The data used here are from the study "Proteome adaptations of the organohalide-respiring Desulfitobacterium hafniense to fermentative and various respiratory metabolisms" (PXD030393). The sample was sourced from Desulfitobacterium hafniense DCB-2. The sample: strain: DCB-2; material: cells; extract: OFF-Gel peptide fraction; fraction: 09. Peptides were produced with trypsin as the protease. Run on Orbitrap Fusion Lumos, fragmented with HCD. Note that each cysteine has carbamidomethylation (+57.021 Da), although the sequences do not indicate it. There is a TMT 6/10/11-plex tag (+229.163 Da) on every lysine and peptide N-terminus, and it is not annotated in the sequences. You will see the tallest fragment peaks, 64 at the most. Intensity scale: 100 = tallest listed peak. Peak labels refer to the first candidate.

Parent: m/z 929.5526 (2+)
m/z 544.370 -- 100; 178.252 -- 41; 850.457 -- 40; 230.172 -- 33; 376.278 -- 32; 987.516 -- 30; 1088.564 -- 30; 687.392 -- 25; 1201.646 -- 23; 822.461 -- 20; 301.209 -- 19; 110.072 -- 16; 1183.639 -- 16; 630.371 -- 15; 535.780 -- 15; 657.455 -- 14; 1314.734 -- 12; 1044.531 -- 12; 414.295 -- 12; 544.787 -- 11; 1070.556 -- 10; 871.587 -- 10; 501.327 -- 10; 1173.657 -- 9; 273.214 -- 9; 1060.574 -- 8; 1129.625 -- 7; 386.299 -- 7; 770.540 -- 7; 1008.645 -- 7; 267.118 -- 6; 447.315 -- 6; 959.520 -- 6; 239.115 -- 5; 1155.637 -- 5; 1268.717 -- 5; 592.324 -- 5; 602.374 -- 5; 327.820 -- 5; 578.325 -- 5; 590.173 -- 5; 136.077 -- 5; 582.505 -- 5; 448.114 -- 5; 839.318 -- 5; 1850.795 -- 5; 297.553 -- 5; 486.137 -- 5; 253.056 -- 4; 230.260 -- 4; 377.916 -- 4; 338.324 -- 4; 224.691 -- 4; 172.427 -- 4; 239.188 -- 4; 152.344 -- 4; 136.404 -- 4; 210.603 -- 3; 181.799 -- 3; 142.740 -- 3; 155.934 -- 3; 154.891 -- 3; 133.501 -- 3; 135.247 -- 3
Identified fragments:
- immonium H, 110.072
- immonium Y, 136.077
- tag ion, 230.172
- internal-HT, 239.115
- a1, 273.214
- b1, 301.209
- y1, 376.278
- a2, 386.299
- b2, 414.295
- y2, 447.315
- b3, 501.327
- b8-H2O(2+), 535.780
- y3, 544.370
- b8(2+), 544.787
- b9-H2O(2+), 592.324
- a4, 602.374
- b4, 630.371
- y4, 657.455
- b5, 687.392
- y5, 770.540
- a6, 822.461
- b6, 850.457
- y6, 871.587
- a7, 959.520
- b7, 987.516
- y7, 1008.645
- a8, 1060.574
- b8-H2O, 1070.556
- b8, 1088.564
- a9, 1173.657
- b9-H2O, 1183.639
- b9, 1201.646
- b10, 1314.734
Candidates:
- AISEGYHTLIPAK	confident, 99%
Modified residues: only the fixed ones; Chemical formula: C80[13C]8H142N18[15N]2O23; Precursor error: +7.6 ppm; Intensity explained: 76%; Backbone bonds with an ion: 12 of 12; Species: Desulfitobacterium hafniense; Precursor neutral mass: 1857.091 Da